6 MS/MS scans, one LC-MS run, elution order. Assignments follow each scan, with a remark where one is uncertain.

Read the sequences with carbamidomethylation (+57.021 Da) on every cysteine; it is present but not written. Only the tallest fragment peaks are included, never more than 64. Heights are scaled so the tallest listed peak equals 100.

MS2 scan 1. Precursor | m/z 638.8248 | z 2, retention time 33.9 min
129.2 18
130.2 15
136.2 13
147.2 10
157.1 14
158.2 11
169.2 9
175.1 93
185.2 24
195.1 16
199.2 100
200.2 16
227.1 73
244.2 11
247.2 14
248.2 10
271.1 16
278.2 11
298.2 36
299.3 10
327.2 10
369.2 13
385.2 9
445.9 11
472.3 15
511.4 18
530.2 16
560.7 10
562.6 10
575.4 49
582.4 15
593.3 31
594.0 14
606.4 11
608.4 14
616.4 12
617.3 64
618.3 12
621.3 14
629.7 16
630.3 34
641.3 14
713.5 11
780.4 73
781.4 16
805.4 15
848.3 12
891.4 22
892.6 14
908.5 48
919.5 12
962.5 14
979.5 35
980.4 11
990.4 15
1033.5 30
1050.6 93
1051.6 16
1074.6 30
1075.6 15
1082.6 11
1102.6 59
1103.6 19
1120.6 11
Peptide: ILAAALTECHR + a sodium ion in place of a proton (+21.982 Da) (site open) (confidence 90%)
Protein match: Ran GTPase-activating protein 1 (RANGAP1, P46060)
Marked peaks: {"y1-H2O": 157.1, "y1": 175.1, "a2": 199.2, "b2": 227.1, "b3": 298.2, "b4": 369.2, "y3": 472.3, "y10^2": 582.4, "p-H2O^2": 629.7, "b8": 805.4, "y7-NH3": 891.4, "y7-NH3 M+1": 892.6, "y7": 908.5, "y8-NH3": 962.5, "y8": 979.5, "y8 M+1": 980.4, "y9": 1050.6, "y9 M+1": 1051.6, "b10": 1102.6, "b10 M+1": 1103.6}

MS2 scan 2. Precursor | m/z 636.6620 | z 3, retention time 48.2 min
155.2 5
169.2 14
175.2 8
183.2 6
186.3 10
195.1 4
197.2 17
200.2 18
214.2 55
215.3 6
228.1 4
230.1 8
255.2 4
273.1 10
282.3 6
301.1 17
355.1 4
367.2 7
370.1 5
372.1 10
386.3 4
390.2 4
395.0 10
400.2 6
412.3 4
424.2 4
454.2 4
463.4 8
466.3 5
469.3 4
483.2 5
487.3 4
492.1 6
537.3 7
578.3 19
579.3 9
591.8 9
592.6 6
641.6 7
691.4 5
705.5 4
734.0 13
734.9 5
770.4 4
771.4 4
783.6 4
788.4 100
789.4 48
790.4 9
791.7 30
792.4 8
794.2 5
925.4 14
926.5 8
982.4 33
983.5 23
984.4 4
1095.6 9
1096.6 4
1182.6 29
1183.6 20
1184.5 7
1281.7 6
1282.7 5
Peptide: VNIN[+0.9840]GGAVSLGHPIGMSGAR (confidence 90%)
Theoretical neutral mass: 1906.9683 Da
Protein match: Acetyl-CoA acetyltransferase, mitochondrial (ACAT1, P24752)
Marked peaks: {"y1": 175.2, "b2-NH3": 197.2, "b2": 214.2, "y2-H2O": 228.1, "y4-H2O": 372.1, "y4": 390.2, "y12^3 or y8^2": 395.0, "b4-H2O": 424.2, "y9^2": 463.4, "y6": 578.3, "y6 M+1": 579.3, "y12^2": 591.8, "y7": 691.4, "y15^2": 705.5, "y16^2": 734.0, "y8-H2O": 770.4, "y8-NH3": 771.4, "y8": 788.4, "y8 M+1": 789.4, "y17^2": 791.7, "y9": 925.4, "y10": 982.4, "y11": 1095.6, "y11 M+1": 1096.6, "y12": 1182.6, "y12 M+1": 1183.6, "y13": 1281.7, "y13 M+1": 1282.7}

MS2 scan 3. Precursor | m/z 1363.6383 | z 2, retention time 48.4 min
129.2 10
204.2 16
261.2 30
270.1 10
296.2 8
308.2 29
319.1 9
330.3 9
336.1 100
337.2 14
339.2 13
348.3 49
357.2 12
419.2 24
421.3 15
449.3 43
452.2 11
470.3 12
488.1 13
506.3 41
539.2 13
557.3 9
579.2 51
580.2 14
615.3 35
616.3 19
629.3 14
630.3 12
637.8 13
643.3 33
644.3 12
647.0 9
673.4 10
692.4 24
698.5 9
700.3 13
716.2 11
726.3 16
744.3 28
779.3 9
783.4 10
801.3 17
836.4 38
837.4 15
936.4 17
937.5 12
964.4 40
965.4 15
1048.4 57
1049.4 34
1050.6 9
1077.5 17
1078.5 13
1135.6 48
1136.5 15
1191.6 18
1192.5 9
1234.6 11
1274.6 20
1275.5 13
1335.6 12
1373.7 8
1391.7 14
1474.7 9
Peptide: TN[-17.0265]HIGHTGYLNTVTVSPDGSLCASGGK (confidence 70%)
Marked peaks: {"y1-H2O": 129.2, "y2": 204.2, "y3": 261.2, "a3": 308.2, "b3-NH3": 319.1, "y4-H2O": 330.3, "b3": 336.1, "y4": 348.3, "y5": 419.2, "a4": 421.3, "b4": 449.3, "b5-H2O": 488.1, "b5": 506.3, "y6": 579.2, "y6 M+1": 580.2, "a6": 615.3, "b6": 643.3, "b6 M+1": 644.3, "y7": 692.4, "b7-H2O": 726.3, "b7": 744.3, "y8": 779.3, "b8-H2O": 783.4, "b8": 801.3, "y9": 836.4, "y9 M+1": 837.4, "a9": 936.4, "b9": 964.4, "b9 M+1": 965.4, "y11": 1048.4, "y11 M+1": 1049.4, "b10": 1077.5, "b10 M+1": 1078.5, "y12": 1135.6, "y12 M+1": 1136.5, "b11": 1191.6, "b11 M+1": 1192.5, "y13": 1234.6, "b12-H2O": 1274.6, "y14": 1335.6, "b13-H2O": 1373.7, "b13": 1391.7, "b14-H2O": 1474.7}

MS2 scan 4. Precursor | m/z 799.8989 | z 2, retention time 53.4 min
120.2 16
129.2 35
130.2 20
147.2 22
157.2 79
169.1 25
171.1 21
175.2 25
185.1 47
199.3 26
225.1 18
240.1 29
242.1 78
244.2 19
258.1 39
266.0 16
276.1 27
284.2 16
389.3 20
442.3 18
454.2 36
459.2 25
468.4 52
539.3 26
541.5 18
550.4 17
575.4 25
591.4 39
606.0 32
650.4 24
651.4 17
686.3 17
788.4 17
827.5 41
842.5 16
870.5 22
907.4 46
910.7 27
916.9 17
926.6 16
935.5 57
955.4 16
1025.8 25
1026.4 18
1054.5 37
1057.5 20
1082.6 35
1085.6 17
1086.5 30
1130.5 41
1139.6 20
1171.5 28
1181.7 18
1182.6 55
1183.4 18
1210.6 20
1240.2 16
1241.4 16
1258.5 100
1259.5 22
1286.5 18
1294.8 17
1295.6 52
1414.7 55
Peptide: unassigned

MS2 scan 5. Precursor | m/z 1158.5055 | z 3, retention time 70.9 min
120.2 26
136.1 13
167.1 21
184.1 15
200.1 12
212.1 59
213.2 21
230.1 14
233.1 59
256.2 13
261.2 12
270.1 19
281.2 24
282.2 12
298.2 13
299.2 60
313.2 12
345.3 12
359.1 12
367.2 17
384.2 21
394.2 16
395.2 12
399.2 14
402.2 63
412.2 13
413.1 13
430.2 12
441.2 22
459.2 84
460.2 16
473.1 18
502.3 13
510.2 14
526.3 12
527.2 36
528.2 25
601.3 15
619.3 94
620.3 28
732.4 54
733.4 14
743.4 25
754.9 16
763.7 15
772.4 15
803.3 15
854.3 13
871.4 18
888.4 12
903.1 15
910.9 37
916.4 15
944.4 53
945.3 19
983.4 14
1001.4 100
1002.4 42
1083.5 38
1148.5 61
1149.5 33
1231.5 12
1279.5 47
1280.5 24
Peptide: LFPNSLDQTDM[+15.9949]HGDSEYNIMFGPDICGPGTK as its M+1 isotope (confidence 35%) or LFPN[+0.9840]SLDQTDM[+15.9949]HGDSEYNIMFGPDICGPGTK (confidence 30%) or LFPN[+0.9840]SLDQTDMHGDSEYNIM[+15.9949]FGPDICGPGTK (confidence 20%)
Protein match: Calreticulin (CALR, P27797)
Marked peaks under the best match: {"imm Y": 136.1, "y2-H2O or y5^2": 230.1, "a2": 233.1, "b2": 261.2, "y4-H2O": 384.2, "y4": 402.2, "y5-H2O": 441.2, "y5": 459.2, "y5 M+1": 460.2, "y6-H2O": 601.3, "y6": 619.3, "y6 M+1": 620.3, "y7": 732.4, "y7 M+1": 733.4, "y9": 944.4, "y9 M+1": 945.3, "y10-H2O": 983.4, "y10": 1001.4, "y10 M+1": 1002.4, "y11": 1148.5, "y11 M+1": 1149.5, "y12": 1279.5, "y12 M+1": 1280.5}

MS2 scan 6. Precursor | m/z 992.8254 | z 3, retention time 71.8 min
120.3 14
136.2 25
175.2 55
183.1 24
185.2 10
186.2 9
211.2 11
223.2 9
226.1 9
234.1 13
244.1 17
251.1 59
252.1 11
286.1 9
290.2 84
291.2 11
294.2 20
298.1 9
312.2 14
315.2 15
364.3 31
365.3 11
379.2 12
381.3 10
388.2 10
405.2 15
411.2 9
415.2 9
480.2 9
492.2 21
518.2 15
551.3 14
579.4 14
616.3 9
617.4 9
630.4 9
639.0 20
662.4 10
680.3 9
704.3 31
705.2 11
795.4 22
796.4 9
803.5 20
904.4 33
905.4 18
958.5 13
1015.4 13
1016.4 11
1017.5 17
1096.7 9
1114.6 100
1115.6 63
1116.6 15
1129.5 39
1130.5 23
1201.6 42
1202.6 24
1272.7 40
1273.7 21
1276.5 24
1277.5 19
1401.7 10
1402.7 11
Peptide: LHLQSTDYGNFLANEASPLTVSVIDDR as its M+1 isotope (confidence 75%) or LHLQSTDYGNFLAN[+0.9840]EASPLTVSVIDDR (confidence 10%) or LHLQSTDYGN[+0.9840]FLANEASPLTVSVIDDR (confidence 5%)
Protein match: V-type proton ATPase subunit d 1 (ATP6V0D1, P61421)
Marked peaks under the best match: {"imm Y": 136.2, "y1": 175.2, "b3^2": 183.1, "a2": 223.2, "b2": 251.1, "y2": 290.2, "b3": 364.3, "y3": 405.2, "b8^2": 480.2, "b4": 492.2, "y4": 518.2, "a5": 551.3, "b5": 579.4, "y5": 617.4, "b11^2": 639.0, "b6-H2O": 662.4, "b6": 680.3, "y6": 704.3, "y6 M+1": 705.2, "b7": 795.4, "b7 M+1": 796.4, "y7": 803.5, "y8": 904.4, "y8 M+1": 905.4, "b8": 958.5, "b9": 1015.4, "y9": 1017.5, "y10": 1114.6, "y10 M+1": 1115.6, "b10": 1129.5, "b10 M+1": 1130.5, "y11": 1201.6, "y11 M+1": 1202.6, "y12": 1272.7, "y12 M+1": 1273.7, "b11": 1276.5, "b11 M+1": 1277.5, "y13": 1401.7}

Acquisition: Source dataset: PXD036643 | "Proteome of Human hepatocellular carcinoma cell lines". Species: Homo sapiens. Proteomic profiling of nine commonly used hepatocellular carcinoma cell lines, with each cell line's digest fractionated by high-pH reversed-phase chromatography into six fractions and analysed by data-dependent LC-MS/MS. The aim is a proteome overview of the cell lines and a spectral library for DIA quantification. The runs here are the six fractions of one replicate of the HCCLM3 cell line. Experimental condition: run type: fraction series; strain: HCCLM3; material: cultured cells; health: hepatocellular carcinoma; medium: DMEM with 10% fetal bovine serum; extract: whole-cell lysate tryptic peptides, high-pH reversed-phase fractionated; fraction: 5. Protein cleavage by trypsin. The mass spectrometer used was Q Exactive HF, with HCD as the fragmentation method. Expect fragment mass errors of up to 0.5 m/z.